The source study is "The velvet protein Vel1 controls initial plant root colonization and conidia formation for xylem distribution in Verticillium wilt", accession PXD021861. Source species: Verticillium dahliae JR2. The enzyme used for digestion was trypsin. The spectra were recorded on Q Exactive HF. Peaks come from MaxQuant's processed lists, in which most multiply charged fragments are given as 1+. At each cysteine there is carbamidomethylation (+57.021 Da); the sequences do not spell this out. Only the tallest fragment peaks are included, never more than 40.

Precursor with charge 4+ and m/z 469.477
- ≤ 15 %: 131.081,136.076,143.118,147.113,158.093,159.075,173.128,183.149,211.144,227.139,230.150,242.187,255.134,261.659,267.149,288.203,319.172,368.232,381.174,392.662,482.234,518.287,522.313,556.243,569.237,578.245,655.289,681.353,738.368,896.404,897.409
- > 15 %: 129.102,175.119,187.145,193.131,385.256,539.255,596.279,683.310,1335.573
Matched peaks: 175.119 -> y_1 +R | 385.256 -> y_3 +LP | 193.131 -> y_3 2+ | 522.313 -> y_4 +H | 261.659 -> y_4 2+ | 158.093 -> y_1-NH3 | 368.232 -> y_3-NH3 | 1335.573 -> b_14-H2O
First choice: SGGSFAM(ox)PSSNEKGHLPR
Reliability: low
Other possibilities: SGGSFAM(ox)PSSNEKGHPLR (very low)
Two adjacent residues could be the other way round.
Measured neutral mass: 1873.879 Da